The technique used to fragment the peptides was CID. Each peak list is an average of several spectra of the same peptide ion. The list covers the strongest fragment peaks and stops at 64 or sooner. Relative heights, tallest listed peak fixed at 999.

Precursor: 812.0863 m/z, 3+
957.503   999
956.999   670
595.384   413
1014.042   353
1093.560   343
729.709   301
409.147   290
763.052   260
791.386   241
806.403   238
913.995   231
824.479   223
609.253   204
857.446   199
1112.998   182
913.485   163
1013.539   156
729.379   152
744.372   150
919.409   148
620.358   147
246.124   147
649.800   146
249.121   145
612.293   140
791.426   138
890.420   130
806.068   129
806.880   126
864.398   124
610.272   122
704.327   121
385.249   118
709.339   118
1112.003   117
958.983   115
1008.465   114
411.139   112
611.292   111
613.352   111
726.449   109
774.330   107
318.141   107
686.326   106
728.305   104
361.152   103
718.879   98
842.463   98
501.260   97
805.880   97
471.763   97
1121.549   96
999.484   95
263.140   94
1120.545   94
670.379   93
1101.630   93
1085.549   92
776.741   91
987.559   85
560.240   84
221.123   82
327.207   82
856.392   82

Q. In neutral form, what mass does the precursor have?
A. Mass (neutral) 2433.237 Da, computed as (m/z − 1.00728) × 3.

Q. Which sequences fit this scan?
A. FTC[+57.0215]LSLMNMVHLYTQPLLPR (prob. 99%)

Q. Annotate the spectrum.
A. 385.249 y3, 595.384 y5, 824.479 y7, 987.559 y8, 791.426 y13++, 913.485 y15++, 956.999 y16++, 1013.539 y17++, 1093.560 y18++, 729.379 y18+++, 763.052 y19+++, 249.121 b2, 409.147 b3, 609.253 b5, 805.880 b13++, 856.392 b14++, 704.327 b6-H2O, 1121.549 b19-H2O++, 221.123 a2, 806.068 p-H2O+++, 806.403 p-NH3+++, 361.152 C[+57.0215]LS internal, 729.709 y18+++ M+1, 913.995 y15++ M+1, 957.503 y16++ M+1, 1014.042 y17++ M+1